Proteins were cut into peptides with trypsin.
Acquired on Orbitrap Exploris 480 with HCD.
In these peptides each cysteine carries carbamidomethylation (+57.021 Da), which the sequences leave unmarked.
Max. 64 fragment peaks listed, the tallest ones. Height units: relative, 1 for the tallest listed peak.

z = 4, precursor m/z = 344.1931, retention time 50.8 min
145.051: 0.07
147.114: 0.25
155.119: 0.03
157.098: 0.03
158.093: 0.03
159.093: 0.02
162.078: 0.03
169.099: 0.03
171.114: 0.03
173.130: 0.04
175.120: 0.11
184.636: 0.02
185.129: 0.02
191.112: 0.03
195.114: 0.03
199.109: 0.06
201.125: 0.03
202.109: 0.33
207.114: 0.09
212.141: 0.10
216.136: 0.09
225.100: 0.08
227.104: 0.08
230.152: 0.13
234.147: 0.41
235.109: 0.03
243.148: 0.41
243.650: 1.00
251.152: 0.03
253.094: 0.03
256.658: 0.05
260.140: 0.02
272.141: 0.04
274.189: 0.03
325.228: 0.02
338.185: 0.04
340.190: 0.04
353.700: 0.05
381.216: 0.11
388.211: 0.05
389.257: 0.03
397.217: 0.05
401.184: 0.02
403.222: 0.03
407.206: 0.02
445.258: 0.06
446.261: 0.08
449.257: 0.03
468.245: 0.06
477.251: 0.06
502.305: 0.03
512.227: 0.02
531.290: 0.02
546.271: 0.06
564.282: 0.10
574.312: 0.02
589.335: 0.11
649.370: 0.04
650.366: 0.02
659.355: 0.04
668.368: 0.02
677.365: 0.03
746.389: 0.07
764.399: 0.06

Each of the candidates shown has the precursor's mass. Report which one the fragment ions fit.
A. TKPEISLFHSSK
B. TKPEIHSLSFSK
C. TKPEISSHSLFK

B, that is, TKPEIHSLSFSK.

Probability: 99%
Ion assignments: 234.147 y2+; 147.114 y1+; 230.152 b2+; 381.216 y3+; 212.141 b2-H2O+; 564.282 int. PEIHS; 216.136 y2-H2O+; 477.251 int. PEIH; 468.245 y4+; 353.700 b6++; 397.217 b7++; 388.211 b7-H2O++; 340.190 int. PEI; 338.185 int. IHS; 677.365 int. PEIHSL; 191.112 y3++; 668.368 y6+